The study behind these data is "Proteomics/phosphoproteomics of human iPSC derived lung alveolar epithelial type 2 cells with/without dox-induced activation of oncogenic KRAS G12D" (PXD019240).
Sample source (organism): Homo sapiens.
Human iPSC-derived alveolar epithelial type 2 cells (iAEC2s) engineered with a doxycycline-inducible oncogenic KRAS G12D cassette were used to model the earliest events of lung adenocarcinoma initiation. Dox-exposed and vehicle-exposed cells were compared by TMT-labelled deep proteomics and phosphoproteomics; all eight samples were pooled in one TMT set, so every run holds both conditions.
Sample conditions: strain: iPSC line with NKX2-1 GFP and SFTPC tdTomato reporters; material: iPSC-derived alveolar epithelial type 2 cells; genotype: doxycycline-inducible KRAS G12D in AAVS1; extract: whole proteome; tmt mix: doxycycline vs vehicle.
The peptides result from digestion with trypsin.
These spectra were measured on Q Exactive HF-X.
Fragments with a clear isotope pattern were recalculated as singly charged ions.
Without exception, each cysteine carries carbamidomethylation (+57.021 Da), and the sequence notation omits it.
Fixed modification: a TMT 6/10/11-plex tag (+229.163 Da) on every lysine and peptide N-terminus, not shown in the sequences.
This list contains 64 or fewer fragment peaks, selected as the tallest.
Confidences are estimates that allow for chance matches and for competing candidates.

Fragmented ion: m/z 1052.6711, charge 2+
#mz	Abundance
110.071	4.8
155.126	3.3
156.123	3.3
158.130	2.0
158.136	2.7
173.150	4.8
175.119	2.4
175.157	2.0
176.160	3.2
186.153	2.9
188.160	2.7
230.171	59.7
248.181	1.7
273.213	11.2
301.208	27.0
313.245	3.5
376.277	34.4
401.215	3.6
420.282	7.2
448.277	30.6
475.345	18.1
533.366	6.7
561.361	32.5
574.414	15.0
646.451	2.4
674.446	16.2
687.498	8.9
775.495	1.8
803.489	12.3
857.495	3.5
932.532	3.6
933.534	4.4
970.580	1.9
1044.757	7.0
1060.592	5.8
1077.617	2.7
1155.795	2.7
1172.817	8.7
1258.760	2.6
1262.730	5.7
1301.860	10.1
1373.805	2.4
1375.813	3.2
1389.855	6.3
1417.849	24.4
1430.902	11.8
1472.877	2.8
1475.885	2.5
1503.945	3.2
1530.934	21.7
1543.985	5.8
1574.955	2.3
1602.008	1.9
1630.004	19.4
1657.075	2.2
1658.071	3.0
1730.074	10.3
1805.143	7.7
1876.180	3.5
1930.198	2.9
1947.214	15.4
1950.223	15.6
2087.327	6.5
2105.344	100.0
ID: AFLIEEQKIVVK
Posterior probability: 0.99
Calculated monoisotopic mass: 2103.3276 Da | Precursor mass error: +0.0 ppm | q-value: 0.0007 | From protein: Large ribosomal subunit protein eL34 (RPL34, P49207) | Measured neutral mass: 2103.328 Da | Residues whose order the peaks leave open: none
Assignments: y1 376.28, y2 475.35, y3 574.41, y4 687.50, y5 1044.76, y6 1172.82, y7 1301.86, y8 1430.90, y9 1543.99, y10 1657.08, b1 301.21, b2 448.28, b3 561.36, b4 674.45, b5 803.49, b6 932.53, b7 1060.59, b8 1417.85, b9 1530.93, b10 1630.00, y6-NH3 1155.80, a1 273.21, a2 420.28, a3 533.37, a4 646.45, a5 775.50, a8 1389.86, a10 1602.01, cleaved tag 230.17, y10 isotope 1658.07